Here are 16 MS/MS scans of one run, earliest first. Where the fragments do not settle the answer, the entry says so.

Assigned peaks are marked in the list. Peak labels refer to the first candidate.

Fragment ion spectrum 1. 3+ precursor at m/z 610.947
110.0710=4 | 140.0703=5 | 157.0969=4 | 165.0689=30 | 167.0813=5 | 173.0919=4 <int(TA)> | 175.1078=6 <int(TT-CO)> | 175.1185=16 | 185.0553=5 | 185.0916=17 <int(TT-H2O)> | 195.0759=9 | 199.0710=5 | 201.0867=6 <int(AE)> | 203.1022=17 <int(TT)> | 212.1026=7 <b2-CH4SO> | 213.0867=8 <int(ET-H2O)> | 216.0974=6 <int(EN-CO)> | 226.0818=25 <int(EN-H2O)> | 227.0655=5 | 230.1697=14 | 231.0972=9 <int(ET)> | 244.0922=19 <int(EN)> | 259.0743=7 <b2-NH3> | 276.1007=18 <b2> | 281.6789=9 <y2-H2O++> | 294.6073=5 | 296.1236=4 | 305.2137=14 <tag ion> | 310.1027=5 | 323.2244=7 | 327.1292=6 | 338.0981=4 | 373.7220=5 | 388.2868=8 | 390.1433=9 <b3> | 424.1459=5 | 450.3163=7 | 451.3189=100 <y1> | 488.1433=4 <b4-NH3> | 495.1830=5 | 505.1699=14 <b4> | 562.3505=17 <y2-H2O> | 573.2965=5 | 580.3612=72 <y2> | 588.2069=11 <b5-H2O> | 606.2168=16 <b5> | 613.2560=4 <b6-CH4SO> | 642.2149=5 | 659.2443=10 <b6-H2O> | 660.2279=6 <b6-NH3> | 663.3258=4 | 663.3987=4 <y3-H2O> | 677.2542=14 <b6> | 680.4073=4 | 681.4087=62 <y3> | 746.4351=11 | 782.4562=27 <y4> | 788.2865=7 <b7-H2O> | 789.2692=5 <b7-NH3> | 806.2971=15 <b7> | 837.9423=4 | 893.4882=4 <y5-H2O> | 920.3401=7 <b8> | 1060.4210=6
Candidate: M[+15.9949]QNDTAENETTEK[+304.2071] (99%)

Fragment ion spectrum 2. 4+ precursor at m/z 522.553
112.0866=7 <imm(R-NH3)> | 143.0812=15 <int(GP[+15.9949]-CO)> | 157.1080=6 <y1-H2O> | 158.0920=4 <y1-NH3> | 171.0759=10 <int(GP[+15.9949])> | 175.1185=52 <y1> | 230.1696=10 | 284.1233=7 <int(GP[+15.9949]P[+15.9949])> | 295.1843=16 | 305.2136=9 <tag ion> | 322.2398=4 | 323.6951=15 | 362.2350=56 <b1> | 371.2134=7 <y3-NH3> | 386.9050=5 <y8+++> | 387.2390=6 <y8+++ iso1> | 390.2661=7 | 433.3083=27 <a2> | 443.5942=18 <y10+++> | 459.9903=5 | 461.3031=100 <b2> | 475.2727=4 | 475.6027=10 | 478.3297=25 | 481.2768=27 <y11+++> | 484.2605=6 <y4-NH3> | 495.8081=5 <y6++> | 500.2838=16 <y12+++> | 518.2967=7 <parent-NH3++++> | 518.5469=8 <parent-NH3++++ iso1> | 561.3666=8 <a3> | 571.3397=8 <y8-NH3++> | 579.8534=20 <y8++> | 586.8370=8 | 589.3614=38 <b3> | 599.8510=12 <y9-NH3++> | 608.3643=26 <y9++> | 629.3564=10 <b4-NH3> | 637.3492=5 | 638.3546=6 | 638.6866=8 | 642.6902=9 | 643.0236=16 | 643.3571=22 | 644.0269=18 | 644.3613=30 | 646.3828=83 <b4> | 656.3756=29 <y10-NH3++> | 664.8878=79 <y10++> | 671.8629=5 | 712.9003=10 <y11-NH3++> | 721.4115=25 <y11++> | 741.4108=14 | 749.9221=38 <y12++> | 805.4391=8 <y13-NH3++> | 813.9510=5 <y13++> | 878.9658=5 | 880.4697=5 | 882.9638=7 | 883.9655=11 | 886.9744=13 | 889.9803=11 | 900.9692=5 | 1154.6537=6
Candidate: [+304.2071]-GVQGP[+15.9949]P[+15.9949]GPAGK[+304.2071]P[+15.9949]GRR (75%)

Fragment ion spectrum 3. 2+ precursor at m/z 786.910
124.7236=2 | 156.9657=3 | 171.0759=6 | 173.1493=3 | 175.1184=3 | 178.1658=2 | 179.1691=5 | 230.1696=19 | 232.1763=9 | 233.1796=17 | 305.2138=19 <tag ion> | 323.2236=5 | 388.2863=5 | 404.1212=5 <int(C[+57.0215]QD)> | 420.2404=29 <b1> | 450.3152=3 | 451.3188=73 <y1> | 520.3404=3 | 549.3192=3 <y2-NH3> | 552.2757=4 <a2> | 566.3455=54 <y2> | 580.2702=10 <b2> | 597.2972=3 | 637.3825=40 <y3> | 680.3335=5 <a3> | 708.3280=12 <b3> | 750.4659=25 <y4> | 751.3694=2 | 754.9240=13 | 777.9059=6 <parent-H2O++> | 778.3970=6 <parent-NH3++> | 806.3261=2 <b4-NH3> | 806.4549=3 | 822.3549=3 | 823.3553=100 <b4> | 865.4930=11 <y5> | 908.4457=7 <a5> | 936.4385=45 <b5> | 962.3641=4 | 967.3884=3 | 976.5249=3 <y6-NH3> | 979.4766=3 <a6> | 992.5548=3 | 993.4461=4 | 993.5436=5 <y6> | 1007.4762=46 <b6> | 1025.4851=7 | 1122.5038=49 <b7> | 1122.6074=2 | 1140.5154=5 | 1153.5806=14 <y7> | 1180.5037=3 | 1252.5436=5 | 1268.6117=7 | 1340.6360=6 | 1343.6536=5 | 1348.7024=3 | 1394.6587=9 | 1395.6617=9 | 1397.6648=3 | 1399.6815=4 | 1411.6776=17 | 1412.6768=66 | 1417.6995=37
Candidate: [+304.2071]-DC[+57.0215]QDIAN[+0.9840]K[+304.2071] (99%)

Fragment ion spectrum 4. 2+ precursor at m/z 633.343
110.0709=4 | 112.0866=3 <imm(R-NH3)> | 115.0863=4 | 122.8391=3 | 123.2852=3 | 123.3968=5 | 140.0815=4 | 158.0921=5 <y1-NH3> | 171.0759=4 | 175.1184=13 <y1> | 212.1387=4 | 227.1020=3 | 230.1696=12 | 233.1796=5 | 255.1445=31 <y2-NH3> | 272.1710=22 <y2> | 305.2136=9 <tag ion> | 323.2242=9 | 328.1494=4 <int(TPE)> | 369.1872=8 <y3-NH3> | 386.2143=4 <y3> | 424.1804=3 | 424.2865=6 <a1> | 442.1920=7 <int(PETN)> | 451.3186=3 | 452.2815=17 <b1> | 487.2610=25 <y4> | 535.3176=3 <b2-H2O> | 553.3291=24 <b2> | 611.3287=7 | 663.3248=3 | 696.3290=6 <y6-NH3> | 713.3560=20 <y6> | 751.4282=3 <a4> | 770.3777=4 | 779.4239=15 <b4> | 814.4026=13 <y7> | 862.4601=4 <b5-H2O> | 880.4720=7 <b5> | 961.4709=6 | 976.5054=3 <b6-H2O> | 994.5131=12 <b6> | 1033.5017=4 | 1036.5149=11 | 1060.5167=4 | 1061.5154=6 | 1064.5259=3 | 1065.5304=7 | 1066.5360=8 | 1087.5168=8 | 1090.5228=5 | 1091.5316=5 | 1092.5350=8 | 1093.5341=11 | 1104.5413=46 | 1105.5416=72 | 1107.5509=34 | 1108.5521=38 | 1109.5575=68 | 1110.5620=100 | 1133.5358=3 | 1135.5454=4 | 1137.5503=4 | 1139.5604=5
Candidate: [+304.2071]-FTPETNPR (99%)

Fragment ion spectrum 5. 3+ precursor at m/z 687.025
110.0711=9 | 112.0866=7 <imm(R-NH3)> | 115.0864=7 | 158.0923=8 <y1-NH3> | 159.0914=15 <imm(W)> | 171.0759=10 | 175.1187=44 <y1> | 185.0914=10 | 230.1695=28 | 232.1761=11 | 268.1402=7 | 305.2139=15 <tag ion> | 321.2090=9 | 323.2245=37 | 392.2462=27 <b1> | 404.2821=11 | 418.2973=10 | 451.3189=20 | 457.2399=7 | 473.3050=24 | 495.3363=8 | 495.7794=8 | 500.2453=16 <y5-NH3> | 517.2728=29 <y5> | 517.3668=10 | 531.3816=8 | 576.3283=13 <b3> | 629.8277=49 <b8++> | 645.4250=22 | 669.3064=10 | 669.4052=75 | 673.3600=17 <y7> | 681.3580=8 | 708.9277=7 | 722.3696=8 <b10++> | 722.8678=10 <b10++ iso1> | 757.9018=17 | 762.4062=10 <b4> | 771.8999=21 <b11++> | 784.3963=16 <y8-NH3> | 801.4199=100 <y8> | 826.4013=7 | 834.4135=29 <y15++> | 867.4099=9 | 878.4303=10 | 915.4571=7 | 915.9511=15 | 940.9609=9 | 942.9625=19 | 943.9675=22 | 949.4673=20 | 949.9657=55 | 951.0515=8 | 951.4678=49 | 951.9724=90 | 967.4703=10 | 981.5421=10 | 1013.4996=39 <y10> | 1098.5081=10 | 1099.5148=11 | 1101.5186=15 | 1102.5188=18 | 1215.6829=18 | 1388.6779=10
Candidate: [+304.2071]-SPSWQRPN[+0.9840]QGVPSTGR (98%)

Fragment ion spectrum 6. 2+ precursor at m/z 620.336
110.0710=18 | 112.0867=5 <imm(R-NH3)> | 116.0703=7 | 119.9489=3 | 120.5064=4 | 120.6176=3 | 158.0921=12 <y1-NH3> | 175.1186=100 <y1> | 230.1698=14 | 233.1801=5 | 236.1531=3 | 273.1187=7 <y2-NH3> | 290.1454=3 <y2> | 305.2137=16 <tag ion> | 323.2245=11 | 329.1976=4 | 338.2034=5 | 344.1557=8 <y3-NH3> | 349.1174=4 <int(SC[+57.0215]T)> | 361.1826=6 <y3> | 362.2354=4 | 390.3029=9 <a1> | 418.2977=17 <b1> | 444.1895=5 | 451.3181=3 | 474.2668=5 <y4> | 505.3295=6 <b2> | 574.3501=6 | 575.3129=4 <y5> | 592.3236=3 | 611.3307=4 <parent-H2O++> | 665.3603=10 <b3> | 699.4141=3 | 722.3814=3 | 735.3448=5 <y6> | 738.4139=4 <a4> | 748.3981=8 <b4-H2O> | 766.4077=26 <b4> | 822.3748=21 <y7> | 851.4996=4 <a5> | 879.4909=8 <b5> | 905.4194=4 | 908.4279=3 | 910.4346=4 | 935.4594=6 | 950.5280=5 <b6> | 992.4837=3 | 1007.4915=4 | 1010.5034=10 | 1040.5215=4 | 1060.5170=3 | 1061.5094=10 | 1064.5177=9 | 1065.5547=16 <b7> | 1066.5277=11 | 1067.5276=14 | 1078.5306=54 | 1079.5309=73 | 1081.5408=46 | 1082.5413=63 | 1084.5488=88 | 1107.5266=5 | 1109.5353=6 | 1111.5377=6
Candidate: [+304.2071]-ISC[+57.0215]TIAN[+0.9840]R (99%)

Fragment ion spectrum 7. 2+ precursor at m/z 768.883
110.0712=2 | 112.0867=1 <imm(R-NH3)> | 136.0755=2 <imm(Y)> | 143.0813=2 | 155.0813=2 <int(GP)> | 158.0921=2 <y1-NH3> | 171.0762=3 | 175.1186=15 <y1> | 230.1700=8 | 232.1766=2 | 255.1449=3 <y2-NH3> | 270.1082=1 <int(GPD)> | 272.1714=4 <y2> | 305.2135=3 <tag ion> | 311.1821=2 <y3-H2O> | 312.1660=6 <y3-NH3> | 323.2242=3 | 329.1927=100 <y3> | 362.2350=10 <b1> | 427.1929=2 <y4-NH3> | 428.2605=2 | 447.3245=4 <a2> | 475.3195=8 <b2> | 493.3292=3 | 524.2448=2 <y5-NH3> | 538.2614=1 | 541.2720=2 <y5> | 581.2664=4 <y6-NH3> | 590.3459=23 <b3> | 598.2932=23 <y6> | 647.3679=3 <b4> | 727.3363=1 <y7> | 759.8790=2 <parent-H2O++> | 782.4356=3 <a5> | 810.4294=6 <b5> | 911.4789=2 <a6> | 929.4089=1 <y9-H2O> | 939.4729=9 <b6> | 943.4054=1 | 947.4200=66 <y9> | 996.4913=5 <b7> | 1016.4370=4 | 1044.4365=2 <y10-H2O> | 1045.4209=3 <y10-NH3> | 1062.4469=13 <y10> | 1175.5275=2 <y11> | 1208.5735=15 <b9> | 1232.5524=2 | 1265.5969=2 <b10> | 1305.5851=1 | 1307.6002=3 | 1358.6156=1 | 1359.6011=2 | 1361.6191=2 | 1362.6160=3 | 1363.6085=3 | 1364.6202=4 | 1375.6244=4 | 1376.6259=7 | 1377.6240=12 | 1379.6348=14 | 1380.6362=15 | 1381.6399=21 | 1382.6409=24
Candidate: [+304.2071]-GLDGYQ[+0.9840]GPDGPR (99%)

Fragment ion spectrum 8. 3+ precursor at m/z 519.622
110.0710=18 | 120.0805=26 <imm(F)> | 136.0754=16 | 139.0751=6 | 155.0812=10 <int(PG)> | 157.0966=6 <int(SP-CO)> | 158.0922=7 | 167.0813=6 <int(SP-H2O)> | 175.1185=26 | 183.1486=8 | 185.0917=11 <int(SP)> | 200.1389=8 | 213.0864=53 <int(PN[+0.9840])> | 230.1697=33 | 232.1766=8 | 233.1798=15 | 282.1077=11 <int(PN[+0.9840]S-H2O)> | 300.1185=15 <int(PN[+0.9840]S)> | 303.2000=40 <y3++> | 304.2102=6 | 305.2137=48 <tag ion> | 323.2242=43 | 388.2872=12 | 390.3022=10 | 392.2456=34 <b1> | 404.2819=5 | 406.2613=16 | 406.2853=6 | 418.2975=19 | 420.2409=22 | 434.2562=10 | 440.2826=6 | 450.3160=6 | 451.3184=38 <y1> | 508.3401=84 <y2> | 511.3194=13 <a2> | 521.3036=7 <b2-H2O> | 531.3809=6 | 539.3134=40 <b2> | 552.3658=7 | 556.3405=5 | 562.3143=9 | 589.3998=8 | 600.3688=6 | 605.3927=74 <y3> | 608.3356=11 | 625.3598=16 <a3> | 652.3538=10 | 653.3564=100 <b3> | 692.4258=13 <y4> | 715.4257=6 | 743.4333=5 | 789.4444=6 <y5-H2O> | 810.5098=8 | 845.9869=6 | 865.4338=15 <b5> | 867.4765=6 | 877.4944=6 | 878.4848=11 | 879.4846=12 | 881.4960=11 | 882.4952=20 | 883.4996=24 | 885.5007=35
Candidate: [+304.2071]-SFNPN[+0.9840]SPGK[+304.2071] (98%)

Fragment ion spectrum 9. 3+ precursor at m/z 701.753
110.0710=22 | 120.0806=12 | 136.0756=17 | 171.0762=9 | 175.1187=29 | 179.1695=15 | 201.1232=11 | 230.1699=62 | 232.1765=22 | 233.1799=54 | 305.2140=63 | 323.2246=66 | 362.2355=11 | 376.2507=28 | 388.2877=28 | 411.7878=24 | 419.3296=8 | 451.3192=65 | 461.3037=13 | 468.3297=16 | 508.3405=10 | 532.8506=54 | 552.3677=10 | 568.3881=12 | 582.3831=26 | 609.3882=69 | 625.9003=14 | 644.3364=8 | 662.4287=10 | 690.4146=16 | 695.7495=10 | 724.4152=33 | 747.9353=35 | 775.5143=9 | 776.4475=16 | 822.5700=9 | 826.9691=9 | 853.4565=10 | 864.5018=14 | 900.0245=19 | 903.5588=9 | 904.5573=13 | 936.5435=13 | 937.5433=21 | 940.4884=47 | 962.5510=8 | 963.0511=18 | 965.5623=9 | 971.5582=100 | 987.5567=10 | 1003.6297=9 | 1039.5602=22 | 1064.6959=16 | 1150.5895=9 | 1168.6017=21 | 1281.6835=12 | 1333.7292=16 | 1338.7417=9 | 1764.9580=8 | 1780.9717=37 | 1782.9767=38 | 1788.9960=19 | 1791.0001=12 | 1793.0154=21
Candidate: unassigned

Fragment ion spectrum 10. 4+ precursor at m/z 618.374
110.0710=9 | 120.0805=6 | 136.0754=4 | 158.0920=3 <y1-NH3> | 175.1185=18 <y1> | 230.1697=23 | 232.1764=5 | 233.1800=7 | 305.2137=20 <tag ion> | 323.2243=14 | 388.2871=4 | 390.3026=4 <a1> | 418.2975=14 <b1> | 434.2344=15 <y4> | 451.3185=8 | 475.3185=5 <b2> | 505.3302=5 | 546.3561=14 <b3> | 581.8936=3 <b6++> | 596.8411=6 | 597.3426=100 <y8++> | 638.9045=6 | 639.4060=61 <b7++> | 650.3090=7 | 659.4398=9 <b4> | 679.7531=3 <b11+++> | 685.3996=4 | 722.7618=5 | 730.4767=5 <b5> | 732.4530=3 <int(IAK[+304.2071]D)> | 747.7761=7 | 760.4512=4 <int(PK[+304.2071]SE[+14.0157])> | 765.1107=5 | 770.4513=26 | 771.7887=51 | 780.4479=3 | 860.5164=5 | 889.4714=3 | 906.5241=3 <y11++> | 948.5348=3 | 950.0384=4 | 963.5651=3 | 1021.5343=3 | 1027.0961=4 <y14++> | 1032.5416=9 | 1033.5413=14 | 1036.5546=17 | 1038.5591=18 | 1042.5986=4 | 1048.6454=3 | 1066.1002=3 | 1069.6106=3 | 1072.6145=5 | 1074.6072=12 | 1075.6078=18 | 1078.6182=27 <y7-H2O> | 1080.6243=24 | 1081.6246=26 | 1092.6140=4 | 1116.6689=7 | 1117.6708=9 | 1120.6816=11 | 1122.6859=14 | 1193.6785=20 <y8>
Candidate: [+304.2071]-LGAIAK[+304.2071]DPK[+304.2071]SE[+14.0157]TGTR (60%)

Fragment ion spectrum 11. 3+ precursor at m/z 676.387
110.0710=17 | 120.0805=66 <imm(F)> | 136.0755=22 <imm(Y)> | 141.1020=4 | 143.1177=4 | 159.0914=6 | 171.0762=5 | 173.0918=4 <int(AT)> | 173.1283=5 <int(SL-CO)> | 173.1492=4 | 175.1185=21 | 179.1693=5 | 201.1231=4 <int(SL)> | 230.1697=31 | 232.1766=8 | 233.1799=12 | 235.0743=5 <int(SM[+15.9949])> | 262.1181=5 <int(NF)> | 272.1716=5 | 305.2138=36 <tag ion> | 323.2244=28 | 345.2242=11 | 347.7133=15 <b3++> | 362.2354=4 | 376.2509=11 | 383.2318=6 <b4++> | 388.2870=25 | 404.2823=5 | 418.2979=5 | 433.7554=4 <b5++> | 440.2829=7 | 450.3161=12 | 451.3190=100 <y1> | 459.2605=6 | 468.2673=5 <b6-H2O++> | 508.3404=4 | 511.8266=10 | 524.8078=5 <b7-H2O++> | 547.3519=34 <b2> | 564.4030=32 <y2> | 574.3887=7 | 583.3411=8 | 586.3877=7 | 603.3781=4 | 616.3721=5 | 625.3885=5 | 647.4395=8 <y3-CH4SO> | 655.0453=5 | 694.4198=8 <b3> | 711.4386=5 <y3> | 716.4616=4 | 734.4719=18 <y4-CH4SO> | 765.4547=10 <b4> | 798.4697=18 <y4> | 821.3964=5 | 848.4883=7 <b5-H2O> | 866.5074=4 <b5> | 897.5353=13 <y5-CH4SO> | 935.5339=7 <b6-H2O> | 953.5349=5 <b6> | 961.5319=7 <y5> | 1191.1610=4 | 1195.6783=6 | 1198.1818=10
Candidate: K[+304.2071]NFATSLYSM[+15.9949]IK[+304.2071] (90%); [+304.2071]-KNFATSLYSM[+15.9949]IK[+304.2071] (10%)

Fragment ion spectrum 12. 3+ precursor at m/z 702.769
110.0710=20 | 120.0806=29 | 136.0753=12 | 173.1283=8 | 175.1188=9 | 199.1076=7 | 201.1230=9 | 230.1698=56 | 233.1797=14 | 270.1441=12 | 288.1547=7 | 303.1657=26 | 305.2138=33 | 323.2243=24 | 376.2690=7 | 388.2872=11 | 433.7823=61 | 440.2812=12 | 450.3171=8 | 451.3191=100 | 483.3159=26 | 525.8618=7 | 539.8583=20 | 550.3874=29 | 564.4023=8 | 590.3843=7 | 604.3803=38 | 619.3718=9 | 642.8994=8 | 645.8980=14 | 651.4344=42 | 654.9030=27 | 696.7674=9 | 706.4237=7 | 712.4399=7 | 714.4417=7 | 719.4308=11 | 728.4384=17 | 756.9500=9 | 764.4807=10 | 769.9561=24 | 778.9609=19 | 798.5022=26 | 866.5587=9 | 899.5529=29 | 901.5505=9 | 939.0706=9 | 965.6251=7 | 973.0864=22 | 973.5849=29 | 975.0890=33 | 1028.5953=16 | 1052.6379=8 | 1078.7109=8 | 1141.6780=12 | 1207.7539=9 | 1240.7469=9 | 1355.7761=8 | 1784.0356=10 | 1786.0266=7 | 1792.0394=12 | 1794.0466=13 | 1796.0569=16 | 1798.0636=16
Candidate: unidentified

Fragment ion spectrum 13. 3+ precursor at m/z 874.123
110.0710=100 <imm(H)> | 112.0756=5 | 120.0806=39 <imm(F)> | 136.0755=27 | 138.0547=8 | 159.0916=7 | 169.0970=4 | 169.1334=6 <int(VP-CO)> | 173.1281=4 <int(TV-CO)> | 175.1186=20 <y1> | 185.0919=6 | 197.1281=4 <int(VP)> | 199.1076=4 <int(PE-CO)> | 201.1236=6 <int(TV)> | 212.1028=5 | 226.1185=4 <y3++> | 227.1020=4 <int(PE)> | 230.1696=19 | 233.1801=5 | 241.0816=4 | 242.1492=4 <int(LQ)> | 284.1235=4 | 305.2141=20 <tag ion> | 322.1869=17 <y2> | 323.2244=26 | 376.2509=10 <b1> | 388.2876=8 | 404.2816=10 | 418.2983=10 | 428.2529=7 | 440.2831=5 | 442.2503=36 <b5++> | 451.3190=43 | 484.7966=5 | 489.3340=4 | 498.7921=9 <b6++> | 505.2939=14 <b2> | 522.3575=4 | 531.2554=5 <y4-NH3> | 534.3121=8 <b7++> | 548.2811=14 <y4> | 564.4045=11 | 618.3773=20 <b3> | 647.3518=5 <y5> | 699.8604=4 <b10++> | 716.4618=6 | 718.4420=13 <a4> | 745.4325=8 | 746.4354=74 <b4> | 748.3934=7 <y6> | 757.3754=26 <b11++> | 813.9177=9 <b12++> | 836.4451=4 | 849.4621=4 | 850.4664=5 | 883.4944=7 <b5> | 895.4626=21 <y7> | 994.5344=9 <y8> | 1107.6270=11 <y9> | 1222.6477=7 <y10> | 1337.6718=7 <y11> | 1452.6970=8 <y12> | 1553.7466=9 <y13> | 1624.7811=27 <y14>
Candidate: [+304.2071]-AELQHIATDDN[+0.9840]LVFTVPEFR (99%)

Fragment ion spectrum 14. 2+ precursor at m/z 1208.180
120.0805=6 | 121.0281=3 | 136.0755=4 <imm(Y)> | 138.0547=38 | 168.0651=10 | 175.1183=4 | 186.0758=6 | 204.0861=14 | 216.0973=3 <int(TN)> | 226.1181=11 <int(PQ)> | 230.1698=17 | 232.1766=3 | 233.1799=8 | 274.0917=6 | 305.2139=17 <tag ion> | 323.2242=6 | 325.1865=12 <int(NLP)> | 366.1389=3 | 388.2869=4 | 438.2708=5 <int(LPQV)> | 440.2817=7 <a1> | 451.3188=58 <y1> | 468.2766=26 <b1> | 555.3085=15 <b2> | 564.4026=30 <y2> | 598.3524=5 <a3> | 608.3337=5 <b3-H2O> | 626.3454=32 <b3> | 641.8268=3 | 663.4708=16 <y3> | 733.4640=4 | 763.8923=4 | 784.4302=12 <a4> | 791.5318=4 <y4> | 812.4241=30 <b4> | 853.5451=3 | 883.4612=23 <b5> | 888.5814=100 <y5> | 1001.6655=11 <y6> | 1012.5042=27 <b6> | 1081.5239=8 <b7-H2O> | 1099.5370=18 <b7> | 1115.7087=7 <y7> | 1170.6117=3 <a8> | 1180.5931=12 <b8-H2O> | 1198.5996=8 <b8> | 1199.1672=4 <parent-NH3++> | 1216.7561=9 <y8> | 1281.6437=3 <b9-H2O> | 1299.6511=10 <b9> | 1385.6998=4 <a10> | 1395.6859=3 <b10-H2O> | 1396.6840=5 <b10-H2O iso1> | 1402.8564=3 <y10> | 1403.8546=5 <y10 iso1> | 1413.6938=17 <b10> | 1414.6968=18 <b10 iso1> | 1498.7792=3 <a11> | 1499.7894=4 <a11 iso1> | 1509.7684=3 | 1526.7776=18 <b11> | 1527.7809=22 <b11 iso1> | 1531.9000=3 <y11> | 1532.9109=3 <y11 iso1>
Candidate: [+304.2071]-YSAWAESVTNLPQVIK[+304.2071] with an M+1 precursor (99%)

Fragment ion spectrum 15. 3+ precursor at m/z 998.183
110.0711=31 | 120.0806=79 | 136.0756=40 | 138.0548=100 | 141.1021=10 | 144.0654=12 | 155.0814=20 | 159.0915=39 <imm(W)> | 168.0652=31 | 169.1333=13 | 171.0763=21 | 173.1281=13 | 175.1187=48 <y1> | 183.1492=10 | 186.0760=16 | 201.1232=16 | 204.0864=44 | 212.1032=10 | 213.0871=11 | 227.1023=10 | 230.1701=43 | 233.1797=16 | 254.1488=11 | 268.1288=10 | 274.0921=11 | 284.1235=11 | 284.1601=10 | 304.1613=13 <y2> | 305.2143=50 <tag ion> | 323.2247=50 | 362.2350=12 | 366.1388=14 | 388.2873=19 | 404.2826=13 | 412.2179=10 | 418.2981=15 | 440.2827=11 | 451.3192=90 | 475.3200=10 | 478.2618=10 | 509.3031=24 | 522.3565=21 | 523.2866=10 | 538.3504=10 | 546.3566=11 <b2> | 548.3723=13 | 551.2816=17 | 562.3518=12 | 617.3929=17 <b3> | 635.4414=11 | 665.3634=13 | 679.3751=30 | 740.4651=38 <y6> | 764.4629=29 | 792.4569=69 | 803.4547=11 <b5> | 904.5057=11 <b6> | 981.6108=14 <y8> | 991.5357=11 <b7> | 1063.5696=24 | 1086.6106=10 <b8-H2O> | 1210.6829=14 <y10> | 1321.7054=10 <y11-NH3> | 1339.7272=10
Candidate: [+304.2071]-QIAEGTSISEM[+15.9949]WQNDLQPLLIER with an M+1 precursor (70%); [+304.2071]-QIAEGTSISEMW[+15.9949]QNDLQPLLIER with an M+1 precursor (15%)

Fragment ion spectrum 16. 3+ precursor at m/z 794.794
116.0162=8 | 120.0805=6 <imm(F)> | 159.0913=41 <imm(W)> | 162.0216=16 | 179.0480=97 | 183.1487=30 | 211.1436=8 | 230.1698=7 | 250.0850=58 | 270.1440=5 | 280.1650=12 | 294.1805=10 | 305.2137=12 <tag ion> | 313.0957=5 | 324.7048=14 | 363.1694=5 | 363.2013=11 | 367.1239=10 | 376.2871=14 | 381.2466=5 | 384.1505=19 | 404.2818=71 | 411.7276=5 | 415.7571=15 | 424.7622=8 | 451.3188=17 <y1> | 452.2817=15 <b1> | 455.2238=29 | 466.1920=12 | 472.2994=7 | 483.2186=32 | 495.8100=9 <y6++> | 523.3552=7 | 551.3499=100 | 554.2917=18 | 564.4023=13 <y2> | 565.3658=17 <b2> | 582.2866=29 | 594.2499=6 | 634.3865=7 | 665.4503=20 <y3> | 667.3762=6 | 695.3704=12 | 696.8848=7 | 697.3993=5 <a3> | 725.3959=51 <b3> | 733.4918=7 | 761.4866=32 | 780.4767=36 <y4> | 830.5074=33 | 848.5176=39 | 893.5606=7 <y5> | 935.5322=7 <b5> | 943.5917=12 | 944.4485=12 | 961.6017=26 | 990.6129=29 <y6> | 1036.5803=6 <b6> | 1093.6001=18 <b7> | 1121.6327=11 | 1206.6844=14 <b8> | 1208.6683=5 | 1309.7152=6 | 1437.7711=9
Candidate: [+304.2071]-FIC[+57.0215]PLTGLWPIN[+0.9840]TLK[+304.2071] (99%)

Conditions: In terms of species, the sample is from Homo sapiens. The sample was digested using trypsin. Acquisition details: instrument Orbitrap Exploris 480, fragmentation HCD.